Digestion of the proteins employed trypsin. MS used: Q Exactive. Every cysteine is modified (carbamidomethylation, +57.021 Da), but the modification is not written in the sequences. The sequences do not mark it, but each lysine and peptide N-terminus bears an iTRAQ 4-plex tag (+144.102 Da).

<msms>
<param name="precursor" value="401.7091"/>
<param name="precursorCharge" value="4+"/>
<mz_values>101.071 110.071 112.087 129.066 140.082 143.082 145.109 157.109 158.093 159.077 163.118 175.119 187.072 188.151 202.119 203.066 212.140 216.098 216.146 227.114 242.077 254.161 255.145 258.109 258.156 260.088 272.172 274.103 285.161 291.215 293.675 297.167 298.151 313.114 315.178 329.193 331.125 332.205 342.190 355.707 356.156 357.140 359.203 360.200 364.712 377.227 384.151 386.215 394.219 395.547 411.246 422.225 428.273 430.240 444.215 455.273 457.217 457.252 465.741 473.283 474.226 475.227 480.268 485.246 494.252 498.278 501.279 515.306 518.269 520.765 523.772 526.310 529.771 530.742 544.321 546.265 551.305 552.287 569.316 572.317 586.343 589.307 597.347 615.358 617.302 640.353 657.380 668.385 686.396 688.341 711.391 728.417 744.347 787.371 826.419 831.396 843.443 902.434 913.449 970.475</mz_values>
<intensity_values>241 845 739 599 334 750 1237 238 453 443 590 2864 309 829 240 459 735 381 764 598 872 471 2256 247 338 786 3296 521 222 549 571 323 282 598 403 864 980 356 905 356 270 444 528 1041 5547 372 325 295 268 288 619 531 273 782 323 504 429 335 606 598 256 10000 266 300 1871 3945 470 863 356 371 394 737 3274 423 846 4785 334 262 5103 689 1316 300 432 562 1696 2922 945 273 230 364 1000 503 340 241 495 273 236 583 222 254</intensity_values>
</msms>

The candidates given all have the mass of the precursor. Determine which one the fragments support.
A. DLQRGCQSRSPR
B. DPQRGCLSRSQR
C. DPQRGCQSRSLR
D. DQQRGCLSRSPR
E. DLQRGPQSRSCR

DLQRGCQSRSPR (A). Matched b and y ions by option: 9 for A, 3 for B, 2 for C, 5 for D and 6 for E.

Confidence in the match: firm, 99%
Assignments:
mz,ion
101.071,immonium Q
112.087,immonium R-17
145.109,whole tag
157.109,y1-18
158.093,y1-17
175.119,y1
254.161,y2-18
255.145,y2-17
258.156,y4(2+)
272.172,y2
329.193,b4(2+)
342.190,int(QRG)
359.203,y3
455.273,int(LQRG)
473.283,a3
474.226,y8(2+)
498.278,y4-17
501.279,b3
515.306,y4
640.353,b4-17
657.380,b4